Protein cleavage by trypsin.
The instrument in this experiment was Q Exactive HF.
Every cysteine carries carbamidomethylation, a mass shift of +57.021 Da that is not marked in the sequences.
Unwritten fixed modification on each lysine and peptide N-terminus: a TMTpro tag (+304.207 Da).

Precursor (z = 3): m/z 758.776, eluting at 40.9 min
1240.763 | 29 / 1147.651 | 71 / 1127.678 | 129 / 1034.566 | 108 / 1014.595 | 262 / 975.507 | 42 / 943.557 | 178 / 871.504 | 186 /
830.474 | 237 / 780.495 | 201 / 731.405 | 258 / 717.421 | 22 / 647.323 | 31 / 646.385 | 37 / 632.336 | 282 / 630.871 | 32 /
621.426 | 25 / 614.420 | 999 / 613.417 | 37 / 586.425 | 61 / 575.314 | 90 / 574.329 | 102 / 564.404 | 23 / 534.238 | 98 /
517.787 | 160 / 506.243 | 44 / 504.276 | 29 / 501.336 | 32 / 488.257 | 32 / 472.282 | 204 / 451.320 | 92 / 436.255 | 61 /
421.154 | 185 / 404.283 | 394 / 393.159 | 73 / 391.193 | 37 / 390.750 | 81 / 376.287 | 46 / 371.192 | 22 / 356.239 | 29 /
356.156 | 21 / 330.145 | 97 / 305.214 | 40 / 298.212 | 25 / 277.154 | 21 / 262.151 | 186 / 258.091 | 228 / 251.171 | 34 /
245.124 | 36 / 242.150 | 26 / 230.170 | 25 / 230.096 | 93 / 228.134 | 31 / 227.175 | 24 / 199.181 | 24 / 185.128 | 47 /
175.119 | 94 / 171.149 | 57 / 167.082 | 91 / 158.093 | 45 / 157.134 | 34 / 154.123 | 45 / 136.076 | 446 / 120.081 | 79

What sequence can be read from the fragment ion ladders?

Precursor record: m/z 758.776 | charge 3+ | neutral mass 2273.306 Da.

Take water plus a proton (19.018) as the start and read the y series from the C-terminus:
y1 175.119: +156.101 = R
y2 262.151: +87.032 = S
y3 391.193: +129.042 = E
y4 504.276: +113.083 = L/I
y5 575.314: +71.038 = A
y6 632.336: +57.022 = G
y7 731.405: +99.069 = V
y8 830.474: +99.069 = V
y9 943.557: +113.083 = L/I
y10 1014.595: +71.038 = A
y11 1127.678: +113.083 = L/I
y12 1240.763: +113.085 = L/I
Last y ion to whole peptide (MH+): 1033.55 = residues not identified by this step

For the b series, read from the N-terminus and start from a proton (1.007):
b1 404.283: +403.276 = V with the terminal +304.21
b2 501.336: +97.053 = P
b3 614.420: +113.084 = L/I
b5 871.504: +257.084 = a gap, perhaps C(+57.02) + P, or E + Q
b6 1034.566: +163.062 = Y
b7 1147.651: +113.085 = L/I

Partial sequence: VPL{257.084}YLLALVVGALESR. Mass does not tell L from I, so L stands for either.

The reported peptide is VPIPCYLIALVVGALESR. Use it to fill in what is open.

- PC[Carbamidomethyl]: calculated 257.083, observed 257.084
Whole peptide: calculated 2273.314 Da, measured 2273.306.

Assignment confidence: high
Matched peaks: 136.076 is Y immonium, 157.134 is internal-IA-CO, 158.093 is y1-NH3, 175.119 is y1, 185.128 is internal-IA, 199.181 is internal-LI-CO, 227.175 is internal-LI, 228.134 is internal-VGA, 230.096 is internal-PC-CO, 242.150 is internal-GAL, 245.124 is y2-NH3, 258.091 is internal-PC, 262.151 is y2, 277.154 is internal-YL, 298.212 is internal-LIA, 305.214 is tag ion, 371.192 is internal-GALE, 376.287 is a1, 391.193 is y3, 404.283 is b1, 421.154 is internal-PCY, 472.282 is y9 2+, 501.336 is b2, 504.276 is y4, 534.238 is internal-IPCY, 575.314 is y5, 586.425 is a3, 614.420 is b3, 632.336 is y6, 647.323 is internal-PCYLI, 731.405 is y7, 830.474 is y8, 871.504 is b5, 943.557 is y9, 1014.595 is y10, 1034.566 is b6, 1127.678 is y11, 1147.651 is b7, 1240.763 is y12
Probably mixed in: NVQAEEMVEFSSGLK, 3+, precursor 759.41. Ions: 451.320 is y1, 564.404 is y2, 621.426 is y3, 646.385 is b3, 717.421 is b4, 975.507 is b6